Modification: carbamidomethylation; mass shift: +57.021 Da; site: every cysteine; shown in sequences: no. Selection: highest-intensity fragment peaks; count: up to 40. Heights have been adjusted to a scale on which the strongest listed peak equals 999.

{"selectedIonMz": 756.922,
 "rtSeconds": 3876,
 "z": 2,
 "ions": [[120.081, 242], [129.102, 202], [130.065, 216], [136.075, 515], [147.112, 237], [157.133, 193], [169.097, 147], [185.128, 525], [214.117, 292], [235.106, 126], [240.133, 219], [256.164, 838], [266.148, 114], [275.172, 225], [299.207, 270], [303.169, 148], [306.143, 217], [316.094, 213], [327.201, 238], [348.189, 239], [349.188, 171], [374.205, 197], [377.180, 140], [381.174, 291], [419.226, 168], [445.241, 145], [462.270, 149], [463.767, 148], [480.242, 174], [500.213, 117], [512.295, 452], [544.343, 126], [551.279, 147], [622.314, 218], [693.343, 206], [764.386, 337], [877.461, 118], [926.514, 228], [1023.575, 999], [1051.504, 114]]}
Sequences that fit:
1) LAAAYPPADVAAAALK (prob. 0.90)
PTMs: none | Share of listed intensity explained: 64% | Bond coverage: 7 of 15 | Stretches of unproven order: L1-A2, P7-V10, A11-L15
Matched peaks:
m/z 147.112: y1
m/z 544.343: y6
m/z 463.767: y10++
m/z 1023.575: y11
m/z 512.295: y11++
m/z 185.128: b2
m/z 256.164: b3
m/z 327.201: b4
m/z 129.102: y1-H2O
m/z 157.133: a2
m/z 299.207: a4
m/z 169.097: int(PA)
m/z 214.117: int(AAA)
m/z 235.106: int(AY)
m/z 266.148: int(PPA)
m/z 306.143: int(AAY)
m/z 377.180: int(AAAY)
m/z 381.174: int(PPAD)
m/z 480.242: int(PPADV)
m/z 551.279: int(PPADVA)
m/z 136.075: immonium Y

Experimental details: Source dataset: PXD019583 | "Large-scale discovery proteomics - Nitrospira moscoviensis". The specimen is from Nitrospira moscoviensis. Recorded for this sample: run type: fraction series; strain: M-1; genome: NZ_CP011801.1; material: cells; medium: NOB mineral salts medium with nitrite; setting: membrane bioreactor, steady state; extract: soluble protein fraction, high pH reversed-phase fractionated; fraction: high pH fraction 5. Proteins were subjected to digestion with trypsin. For these measurements the instrument was Q Exactive.